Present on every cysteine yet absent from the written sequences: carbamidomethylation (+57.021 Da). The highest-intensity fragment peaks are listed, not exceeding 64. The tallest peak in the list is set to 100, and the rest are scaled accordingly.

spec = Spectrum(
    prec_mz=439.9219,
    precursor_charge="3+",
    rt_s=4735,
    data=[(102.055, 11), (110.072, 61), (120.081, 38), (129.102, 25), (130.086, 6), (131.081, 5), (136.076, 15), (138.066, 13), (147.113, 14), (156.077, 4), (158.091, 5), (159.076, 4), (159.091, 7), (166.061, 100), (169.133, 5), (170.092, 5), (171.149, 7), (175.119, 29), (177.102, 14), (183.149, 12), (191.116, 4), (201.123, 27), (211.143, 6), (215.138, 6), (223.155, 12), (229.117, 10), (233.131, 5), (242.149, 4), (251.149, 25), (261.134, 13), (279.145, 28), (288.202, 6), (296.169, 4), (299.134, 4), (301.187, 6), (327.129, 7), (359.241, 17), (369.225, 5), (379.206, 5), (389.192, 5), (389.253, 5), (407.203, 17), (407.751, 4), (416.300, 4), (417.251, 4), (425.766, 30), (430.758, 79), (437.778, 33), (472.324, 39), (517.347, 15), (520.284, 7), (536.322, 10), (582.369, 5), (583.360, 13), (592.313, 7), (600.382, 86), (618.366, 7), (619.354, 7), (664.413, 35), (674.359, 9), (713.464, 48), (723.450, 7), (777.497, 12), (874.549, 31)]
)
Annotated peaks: 147.113 -> y1 +K; 416.300 -> y3 +LR; 517.347 -> y4 +T; 664.413 -> y5 +F; 777.497 -> y6 +L; 389.253 -> y6^2; 874.549 -> y7 +P; 437.778 -> y7^2; 229.117 -> b2 +VE; 129.102 -> y1-H2O; 130.086 -> y1-NH3; 536.322 -> y10-H2O^2; 201.123 -> a2; 102.055 -> imm E; 120.081 -> imm F
Peptide candidates: {"VEGGTPLFTLRK": 0.99}
PTMs: none
Elemental formula: C60H100N16O17
Bond coverage: 7 of 11
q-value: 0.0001
Order not shown by the fragments: V1-E2, G3-T5, L10-R11

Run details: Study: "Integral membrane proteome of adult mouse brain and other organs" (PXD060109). Material from Mus musculus was analysed. Sample conditions: genotype: wild type; material: spleen; extract: integral membrane fraction (carbonate-extracted); time: adult. The proteins had been digested by trypsin.